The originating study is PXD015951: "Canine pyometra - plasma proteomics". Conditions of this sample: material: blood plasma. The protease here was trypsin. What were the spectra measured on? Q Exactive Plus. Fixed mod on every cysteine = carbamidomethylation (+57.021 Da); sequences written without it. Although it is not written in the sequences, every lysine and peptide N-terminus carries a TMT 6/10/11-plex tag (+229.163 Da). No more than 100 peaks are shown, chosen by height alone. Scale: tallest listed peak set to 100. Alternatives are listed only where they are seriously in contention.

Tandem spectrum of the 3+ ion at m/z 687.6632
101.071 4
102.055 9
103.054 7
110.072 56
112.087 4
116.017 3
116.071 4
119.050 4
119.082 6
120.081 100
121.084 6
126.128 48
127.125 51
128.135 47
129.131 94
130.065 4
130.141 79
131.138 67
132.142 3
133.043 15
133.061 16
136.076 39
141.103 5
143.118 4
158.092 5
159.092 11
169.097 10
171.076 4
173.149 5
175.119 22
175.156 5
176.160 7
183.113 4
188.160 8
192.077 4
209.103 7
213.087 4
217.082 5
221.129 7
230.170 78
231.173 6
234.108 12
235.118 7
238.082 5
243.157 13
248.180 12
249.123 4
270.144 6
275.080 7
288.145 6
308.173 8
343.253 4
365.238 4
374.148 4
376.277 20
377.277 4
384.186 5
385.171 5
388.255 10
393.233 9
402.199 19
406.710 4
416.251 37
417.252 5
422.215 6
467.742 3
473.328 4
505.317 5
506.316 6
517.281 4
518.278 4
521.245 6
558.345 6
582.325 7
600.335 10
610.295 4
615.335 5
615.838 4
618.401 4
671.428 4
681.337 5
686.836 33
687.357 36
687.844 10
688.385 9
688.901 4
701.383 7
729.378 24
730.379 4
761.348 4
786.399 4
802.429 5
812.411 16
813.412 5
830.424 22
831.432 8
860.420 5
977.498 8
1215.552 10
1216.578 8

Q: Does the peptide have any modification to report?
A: No modifications to list.

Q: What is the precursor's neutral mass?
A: Taking the proton mass 1.00728 off the m/z and then multiplying by 3 gives 2059.968 Da.

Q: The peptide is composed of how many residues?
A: A total of 16 residues.

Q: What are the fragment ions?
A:
- imm. E, 102.055
- imm. H, 110.072
- imm. F, 120.081
- imm. F isotope, 121.084
- reporter ion, 126.128
- reporter ion, 127.125
- reporter ion, 128.135
- reporter ion, 129.131
- reporter ion, 130.141
- reporter ion, 131.138
- reporter ion isotope, 132.142
- imm. C(cam), 133.043
- y1, 133.061
- int(PA-CO), 141.103
- imm. W, 159.092
- int(PA), 169.097
- int(AH), 209.103
- y2-NH3, 217.082
- int(TF-CO), 221.129
- tag ion, 230.170
- tag ion isotope, 231.173
- y2, 234.108
- int(HP), 235.118
- int(TF), 249.123
- int(PAT), 270.144
- int(CN), 275.080
- int(VAH), 308.173
- int(CNV), 374.148
- y4-H2O, 384.186
- y4-NH3, 385.171
- a1, 388.255
- y4, 402.199
- b1, 416.251
- b1 isotope, 417.252
- int(NVAH), 422.215
- y5-H2O, 521.245
- b3-H2O, 582.325
- b3, 600.335
- y6, 610.295
- a4, 701.383
- b4, 729.378
- b4 isotope, 730.379
- a5, 802.429
- b5-H2O, 812.411
- b5-H2O isotope, 813.412
- b5, 830.424
- b5 isotope, 831.432
- b6, 977.498

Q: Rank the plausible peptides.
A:
- WPSETFTCNVAHPATN - firm

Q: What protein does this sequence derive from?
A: Ig-like domain-containing protein (A0A8I3P3U9), residues 215 to 230 (other genes whose proteins hold it: 5).

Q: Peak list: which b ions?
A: b1, b3, b4, b5 and b6.

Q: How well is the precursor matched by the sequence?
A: Expected m/z 687.6614; deviation +2.6 ppm.

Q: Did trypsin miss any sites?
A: No, none.